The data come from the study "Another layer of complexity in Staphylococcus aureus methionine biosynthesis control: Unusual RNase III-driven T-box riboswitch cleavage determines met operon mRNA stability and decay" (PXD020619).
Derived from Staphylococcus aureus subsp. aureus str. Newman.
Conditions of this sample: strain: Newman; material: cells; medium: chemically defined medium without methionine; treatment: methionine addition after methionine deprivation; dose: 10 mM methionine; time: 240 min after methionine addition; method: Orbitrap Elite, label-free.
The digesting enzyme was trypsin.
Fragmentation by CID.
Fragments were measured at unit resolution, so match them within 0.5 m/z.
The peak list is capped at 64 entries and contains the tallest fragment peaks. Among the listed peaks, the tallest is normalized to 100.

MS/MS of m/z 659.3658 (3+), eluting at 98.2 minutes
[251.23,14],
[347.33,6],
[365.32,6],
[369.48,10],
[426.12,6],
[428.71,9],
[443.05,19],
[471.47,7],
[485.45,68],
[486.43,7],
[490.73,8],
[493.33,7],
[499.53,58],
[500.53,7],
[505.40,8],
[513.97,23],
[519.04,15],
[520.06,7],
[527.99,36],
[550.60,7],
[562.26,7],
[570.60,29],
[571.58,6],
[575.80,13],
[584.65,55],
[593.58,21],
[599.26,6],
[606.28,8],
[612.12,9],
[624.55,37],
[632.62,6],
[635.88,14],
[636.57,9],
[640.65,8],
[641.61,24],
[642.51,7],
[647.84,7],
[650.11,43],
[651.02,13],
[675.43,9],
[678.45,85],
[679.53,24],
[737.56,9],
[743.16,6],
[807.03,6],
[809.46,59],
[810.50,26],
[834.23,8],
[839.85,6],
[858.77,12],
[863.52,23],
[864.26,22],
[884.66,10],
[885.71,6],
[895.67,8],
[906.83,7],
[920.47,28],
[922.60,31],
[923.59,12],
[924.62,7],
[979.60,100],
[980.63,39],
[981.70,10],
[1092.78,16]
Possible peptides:
- HLNKPFFIGIMPIASYK: 0.99
Mods: none; Elemental formula: C96H146N22O21S; Calculated mass: 1975.0754 Da; Matched intensity: 61%; Bond coverage: 11 of 16; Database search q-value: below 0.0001; Residues whose order the peaks leave open: P5-F6, P12-S15, Y16-K17
Fragment annotation: {"y9": 979.60, "y6": 678.45, "y7": 809.46, "b8++": 499.53, "b10++": 584.65, "b11++": 650.11, "y9 M+1": 980.63, "b9++": 527.99, "y8": 922.60, "y16++": 920.47, "y7 M+1": 810.50, "y6 M+1": 679.53, "y15++": 863.52, "b7++": 443.05, "y10": 1092.78, "b9-H2O++": 519.04, "b2": 251.23, "y8 M+1": 923.59, "b6++": 369.48, "b7": 884.66, "b6": 737.56, "b15++": 834.23, "b4": 493.33, "b3-H2O": 347.33, "b3": 365.32, "b7 M+1": 885.71}